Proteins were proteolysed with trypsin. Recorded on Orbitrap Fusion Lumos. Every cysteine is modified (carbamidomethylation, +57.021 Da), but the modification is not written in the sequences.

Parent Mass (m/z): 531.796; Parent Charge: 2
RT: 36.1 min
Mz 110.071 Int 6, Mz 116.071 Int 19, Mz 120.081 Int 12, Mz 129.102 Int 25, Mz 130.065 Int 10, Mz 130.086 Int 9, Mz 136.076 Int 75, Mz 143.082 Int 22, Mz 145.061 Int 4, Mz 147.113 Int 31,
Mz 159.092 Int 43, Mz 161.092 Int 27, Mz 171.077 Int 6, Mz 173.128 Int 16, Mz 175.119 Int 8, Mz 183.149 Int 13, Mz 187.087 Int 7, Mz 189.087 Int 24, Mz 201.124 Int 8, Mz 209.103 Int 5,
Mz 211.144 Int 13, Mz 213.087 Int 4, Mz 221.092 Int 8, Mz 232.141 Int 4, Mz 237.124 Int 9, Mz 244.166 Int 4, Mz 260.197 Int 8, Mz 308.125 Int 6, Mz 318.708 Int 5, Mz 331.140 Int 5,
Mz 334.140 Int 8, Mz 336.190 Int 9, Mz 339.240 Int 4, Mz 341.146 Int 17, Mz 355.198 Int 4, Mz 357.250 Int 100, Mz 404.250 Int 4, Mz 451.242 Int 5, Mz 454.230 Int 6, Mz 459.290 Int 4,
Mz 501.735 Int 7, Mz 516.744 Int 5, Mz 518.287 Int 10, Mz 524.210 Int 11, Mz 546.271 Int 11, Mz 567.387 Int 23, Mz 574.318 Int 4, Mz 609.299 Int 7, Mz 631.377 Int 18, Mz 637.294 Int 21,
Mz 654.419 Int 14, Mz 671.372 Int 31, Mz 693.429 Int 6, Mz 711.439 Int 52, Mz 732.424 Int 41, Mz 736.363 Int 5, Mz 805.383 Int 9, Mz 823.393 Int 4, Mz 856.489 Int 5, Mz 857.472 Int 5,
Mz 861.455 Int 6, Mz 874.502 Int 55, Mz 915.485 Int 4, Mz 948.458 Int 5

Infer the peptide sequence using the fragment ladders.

For precursor m/z 531.796 and charge 2+: neutral mass 1061.577 Da.

Series: y; read from: C-terminus; start: water plus a proton (19.018):
y1 147.113: +128.095 = K
y2 260.197: +113.084 = L/I
y3 357.250: +97.053 = P
y5 567.387: +210.137 = a gap that may be L/I + P (this step gives no order)
y6 654.419: +87.032 = S
y7 711.439: +57.020 = G
y8 874.502: +163.063 = Y
From the final y ion to the full peptide (MH+): 188.08 = a gap that may be S + T (this step gives no order)

The steps fix [188.08]YGS[210.137]PLK, where a mass stands for residues that they leave open. L stands for leucine or isoleucine, which have the same mass.

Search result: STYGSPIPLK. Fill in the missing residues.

ST accounts for the 188.08 gap (calc. 188.080).
PI accounts for the 210.137 gap (calc. 210.137).
Its calculated mass is 1061.576 Da, and the precursor gives 1061.577.

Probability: 99%
Identified fragments: 147.113 is y1 +K, 260.197 is y2 +L, 357.250 is y3 +P, 567.387 is y5 +PI, 654.419 is y6 +S, 711.439 is y7 +G, 874.502 is y8 +Y, 189.087 is b2 +ST, 129.102 is y1-H2O, 130.086 is y1-NH3, 339.240 is y3-H2O, 318.708 is y6-H2O^2, 693.429 is y7-H2O, 856.489 is y8-H2O, 857.472 is y8-NH3, 171.077 is b2-H2O, 334.140 is b3-H2O, 161.092 is a2, 145.061 is int(GS), 183.149 is int(PI-CO), 211.144 is int(PI), 221.092 is int(YG), 308.125 is int(YGS), 355.198 is int(GSPI), 136.076 is imm Y